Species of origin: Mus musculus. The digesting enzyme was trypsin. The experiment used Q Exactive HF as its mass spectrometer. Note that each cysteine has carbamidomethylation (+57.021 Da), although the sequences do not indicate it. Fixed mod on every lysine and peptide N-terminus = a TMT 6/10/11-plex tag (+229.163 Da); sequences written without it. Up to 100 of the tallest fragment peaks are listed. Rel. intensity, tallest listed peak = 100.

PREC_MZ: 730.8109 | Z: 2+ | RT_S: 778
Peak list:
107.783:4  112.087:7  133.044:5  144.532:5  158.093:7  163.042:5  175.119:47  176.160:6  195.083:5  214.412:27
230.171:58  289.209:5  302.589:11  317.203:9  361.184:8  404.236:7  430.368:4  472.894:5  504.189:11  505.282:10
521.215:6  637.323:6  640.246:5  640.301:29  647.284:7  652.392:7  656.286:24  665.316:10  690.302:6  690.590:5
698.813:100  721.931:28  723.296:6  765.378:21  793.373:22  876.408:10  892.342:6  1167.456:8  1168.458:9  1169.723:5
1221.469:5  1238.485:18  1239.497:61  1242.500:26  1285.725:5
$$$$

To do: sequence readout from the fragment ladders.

The precursor has m/z 730.8109 and charge 2+, which gives a neutral mass of 1459.607 Da.

y series, read from the C-terminus, beginning at water plus a proton (19.018):
y1 175.119: +156.101 = R
y 361.184: +186.065 = perhaps W, or A + D, or E + G (order unknown)
y 521.215: +160.031 = C(+57.02)
Gap between the last y ion and the whole peptide (MH+): 939.40 = residues left unassigned

Take a proton (1.007) as the start and read the b series from the N-terminus:
b1 317.203: +316.196 = S with the terminal +229.16
b2 404.236: +87.033 = S
b3 505.282: +101.046 = T
b4 665.316: +160.034 = C(+57.02)
b5 793.373: +128.057 = Q

Given the precursor mass, the b ion at 793.373 and the y ion at 521.215 break bonds that are 147.03 apart: M(+15.99)

Result: SSTCQM(+15.99)C<186.065>R, incomplete where a mass is shown.

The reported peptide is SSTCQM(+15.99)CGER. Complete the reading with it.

GE weighs 186.064, for the gap of 186.065.
Calculated mass 1459.606 Da; observed 1459.607 Da.

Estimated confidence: confident
Peak identities:
y1 175.12
y3 361.18
y4 521.22
b1 317.20
b2 404.24
b3 505.28
b4 665.32
b5 793.37
y1-NH3 158.09
y4-NH3 504.19
y7-CH4SO 892.34
b6-CH4SO 876.41
a1 289.21
a4 637.32
a5 765.38
precursor-CH4SO++ 698.81
imm R-NH3 112.09
imm C(cam) 133.04
cleaved tag 230.17